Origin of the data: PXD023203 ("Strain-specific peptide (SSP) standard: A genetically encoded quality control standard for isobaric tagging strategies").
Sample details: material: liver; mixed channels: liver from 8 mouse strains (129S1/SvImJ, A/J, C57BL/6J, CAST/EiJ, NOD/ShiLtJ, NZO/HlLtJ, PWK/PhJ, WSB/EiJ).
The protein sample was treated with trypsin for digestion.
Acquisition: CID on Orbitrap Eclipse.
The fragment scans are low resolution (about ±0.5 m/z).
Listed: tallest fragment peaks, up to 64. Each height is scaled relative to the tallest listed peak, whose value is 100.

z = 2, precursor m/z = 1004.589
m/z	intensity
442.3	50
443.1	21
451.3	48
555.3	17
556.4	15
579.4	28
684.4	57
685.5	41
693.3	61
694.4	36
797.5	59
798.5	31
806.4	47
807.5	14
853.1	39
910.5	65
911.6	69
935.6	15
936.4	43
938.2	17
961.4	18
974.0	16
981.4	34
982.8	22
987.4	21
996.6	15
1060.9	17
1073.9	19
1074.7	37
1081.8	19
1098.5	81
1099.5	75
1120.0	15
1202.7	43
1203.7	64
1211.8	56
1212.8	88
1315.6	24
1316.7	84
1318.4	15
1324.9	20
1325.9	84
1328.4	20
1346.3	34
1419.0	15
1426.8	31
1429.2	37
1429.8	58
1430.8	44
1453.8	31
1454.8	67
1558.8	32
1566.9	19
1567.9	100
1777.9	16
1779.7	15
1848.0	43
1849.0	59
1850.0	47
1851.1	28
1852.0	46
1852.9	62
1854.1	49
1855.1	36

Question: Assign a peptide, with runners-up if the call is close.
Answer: (tmtpro)-HLEIIYEINQK(tmtpro)
Reliability: secure

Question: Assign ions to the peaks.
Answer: y1 +K(tmtpro) at 451.3, y2 +Q at 579.4, y3 +N at 693.3, y4 +I at 806.4, y5 +E at 935.6, y6 +Y at 1098.5, y7 +I at 1211.8, y8 +I at 1324.9, y9 +E at 1453.8, y10 +L at 1566.9, b1 +(tmtpro)-H at 442.3, b2 +L at 555.3, b3 +E at 684.4, b4 +I at 797.5, b5 +I at 910.5, b7 +YE at 1202.7, b8 +I at 1315.6, b9 +N at 1429.8, parent-17(2+) at 996.6, y3 M+1 at 694.4, b4 M+1 at 798.5, y4 M+1 at 807.5, b9 M+1 at 1430.8

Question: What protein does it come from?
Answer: Glycogen phosphorylase, liver form (Pygl, Q9ET01), residues 400 to 410.